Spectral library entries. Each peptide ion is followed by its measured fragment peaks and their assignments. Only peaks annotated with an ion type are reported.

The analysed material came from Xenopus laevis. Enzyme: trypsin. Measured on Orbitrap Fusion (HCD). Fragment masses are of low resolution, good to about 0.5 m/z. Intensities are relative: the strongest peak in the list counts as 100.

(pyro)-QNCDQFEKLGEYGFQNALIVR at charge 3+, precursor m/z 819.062
#1 120.2 -- 23 = F immonium
#2 136.0 -- 100 = Y immonium
#3 175.2 -- 49 = y1
#4 226.1 -- 28 = b2
#5 274.2 -- 30 = y2
#6 329.1 -- 27 = b3
#7 387.2 -- 36 = y3
#8 444.1 -- 32 = b4
#9 500.4 -- 35 = y4
#10 571.3 -- 34 = y5
#11 572.2 -- 44 = b5
#12 573.3 -- 18 = b5+i
#13 685.4 -- 91 = y6
#14 686.3 -- 47 = y6+i
#15 719.2 -- 34 = b6
#16 813.5 -- 77 = y7
#17 814.5 -- 21 = y7+i
#18 942.5 -- 20 = y16^2 or y8-H2O
#19 960.6 -- 30 = y8
#20 961.6 -- 20 = y8+i
#21 1017.5 -- 57 = y9
#22 1089.5 -- 23 = b9
#23 1180.6 -- 30 = y10
#24 1181.6 -- 24 = y10+i
#25 1275.5 -- 19 = b11
Posterior probability: 99%

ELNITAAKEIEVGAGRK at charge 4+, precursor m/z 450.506
#1 129.1 -- 80 = y1-H2O
#2 147.1 -- 65 = y1
#3 215.1 -- 43 = a2
#4 244.7 -- 24 = y5^2
#5 294.2 -- 25 = y6^2
#6 339.1 -- 33 = b3-H2O
#7 360.1 -- 46 = y3
#8 431.2 -- 21 = y4
#9 488.2 -- 100 = y5
#10 489.2 -- 29 = y5+i
#11 543.6 -- 18 = y10^2
#12 579.3 -- 30 = y11^2
#13 587.3 -- 40 = y6
#14 588.3 -- 13 = y6+i
#15 642.3 -- 13 = b6
#16 665.3 -- 35 = y13^2
#17 716.2 -- 28 = y7
#18 717.3 -- 9 = y7+i
#19 829.4 -- 23 = y8
#20 830.3 -- 9 = y8+i
#21 958.4 -- 21 = y9
#22 959.5 -- 9 = y9+i
Posterior probability: 99%